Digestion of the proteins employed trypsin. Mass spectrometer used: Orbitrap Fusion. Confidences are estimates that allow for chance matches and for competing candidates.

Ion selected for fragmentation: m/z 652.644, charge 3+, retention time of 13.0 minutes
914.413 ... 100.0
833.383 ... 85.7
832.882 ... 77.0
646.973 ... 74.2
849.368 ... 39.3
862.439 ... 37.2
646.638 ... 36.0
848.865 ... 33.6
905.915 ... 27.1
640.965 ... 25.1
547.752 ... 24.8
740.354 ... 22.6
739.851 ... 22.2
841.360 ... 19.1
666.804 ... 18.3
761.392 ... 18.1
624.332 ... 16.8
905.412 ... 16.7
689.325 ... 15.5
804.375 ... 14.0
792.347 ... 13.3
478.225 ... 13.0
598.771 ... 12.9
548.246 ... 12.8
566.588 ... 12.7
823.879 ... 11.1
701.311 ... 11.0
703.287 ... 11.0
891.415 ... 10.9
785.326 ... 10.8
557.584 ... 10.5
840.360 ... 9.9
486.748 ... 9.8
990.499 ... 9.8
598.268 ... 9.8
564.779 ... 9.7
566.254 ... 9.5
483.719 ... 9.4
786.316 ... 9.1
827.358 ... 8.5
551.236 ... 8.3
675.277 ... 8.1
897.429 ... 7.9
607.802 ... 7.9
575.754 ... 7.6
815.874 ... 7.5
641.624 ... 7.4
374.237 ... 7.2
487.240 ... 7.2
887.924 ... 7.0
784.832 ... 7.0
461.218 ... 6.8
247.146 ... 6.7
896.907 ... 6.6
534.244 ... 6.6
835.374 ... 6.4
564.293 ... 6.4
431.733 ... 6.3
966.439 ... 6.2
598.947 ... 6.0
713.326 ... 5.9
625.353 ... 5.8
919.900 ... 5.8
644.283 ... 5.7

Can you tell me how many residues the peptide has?
Peptide length = 16 residues.

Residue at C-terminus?
Lysine, i.e. K.

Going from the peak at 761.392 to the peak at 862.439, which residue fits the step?
The two peaks differ by 101.047; this matches threonine (T), residue mass 101.048.

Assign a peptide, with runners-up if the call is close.
KYGETYSHQTHSYNIK
Probability: 0.99

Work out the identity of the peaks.
914.413 [y15^2] | 833.383 [y14^2 13C] | 832.882 [y14^2] | 646.973 [prec-NH3^3] | 849.368 [b14^2 13C] | 862.439 [y7] | 646.638 [prec-H2O^3] | 848.865 [b14^2] | 905.915 [y15-NH3^2] | 547.752 [b9^2] | 740.354 [y12^2 13C] | 739.851 [y12^2] | 666.804 [b11^2] | 761.392 [y6] | 624.332 [y5] | 905.412 [b15^2] | 689.325 [y11^2] | 804.375 [y13^2] | 478.225 [b4] | 598.771 [b10^2 13C] | 823.879 [y14-H2O^2] | 701.311 [b12-H2O^2] | 840.360 [b14-NH3^2] | 486.748 [y8-H2O^2] | 990.499 [y8] | 598.268 [b10^2] | 483.719 [b8^2] | 607.802 [y10^2] | 374.237 [y3] | 487.240 [y8-NH3^2] | 896.907 [b15-NH3^2] | 564.293 [y9^2] | 431.733 [y7^2] | 966.439 [b8]

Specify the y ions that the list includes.
y3, y5, y6, y7, y8, y9, y10, y11, y12, y13, y14 and y15.

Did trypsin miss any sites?
1; cleavage was missed after K1.